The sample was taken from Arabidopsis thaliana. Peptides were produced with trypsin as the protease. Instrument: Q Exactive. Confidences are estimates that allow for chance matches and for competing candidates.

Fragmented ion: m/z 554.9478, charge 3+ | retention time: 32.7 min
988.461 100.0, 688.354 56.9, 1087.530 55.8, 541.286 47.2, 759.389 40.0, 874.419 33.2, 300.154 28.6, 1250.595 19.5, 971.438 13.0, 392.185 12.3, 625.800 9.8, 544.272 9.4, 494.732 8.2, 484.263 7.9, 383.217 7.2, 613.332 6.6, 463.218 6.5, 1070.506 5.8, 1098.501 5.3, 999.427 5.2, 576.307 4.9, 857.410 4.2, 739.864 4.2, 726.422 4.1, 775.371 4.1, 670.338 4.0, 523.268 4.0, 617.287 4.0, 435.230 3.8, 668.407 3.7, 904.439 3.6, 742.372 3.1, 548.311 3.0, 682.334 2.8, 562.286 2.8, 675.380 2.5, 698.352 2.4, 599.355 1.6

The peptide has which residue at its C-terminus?
Arginine, R.

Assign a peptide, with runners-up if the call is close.
LADLYVNDAFGTAHR
Certainty: very high

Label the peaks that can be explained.
383.217 y(3); 484.263 y(4); 541.286 y(5); 688.354 y(6); 759.389 y(7); 874.419 y(8); 988.461 y(9); 494.732 y(9)++; 1087.530 y(10); 544.272 y(10)++; 1250.595 y(11); 625.800 y(11)++; 682.334 y(12)++; 739.864 y(13)++; 775.371 y(14)++; 300.154 b(3); 576.307 b(5); 675.380 b(6); 904.439 b(8); 523.268 y(5)-H2O; 670.338 y(6)-H2O; 742.372 y(7)-NH3; 971.438 y(9)-NH3; 1070.506 y(10)-NH3; 617.287 y(11)-NH3++; 548.311 a(5); 392.185 internal DLY; 463.218 internal ADLY

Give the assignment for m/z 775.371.
The signal at m/z 775.371 is annotated y(14)++: the last 14 residues (ADLYVNDAFGTAHR), charge 2+.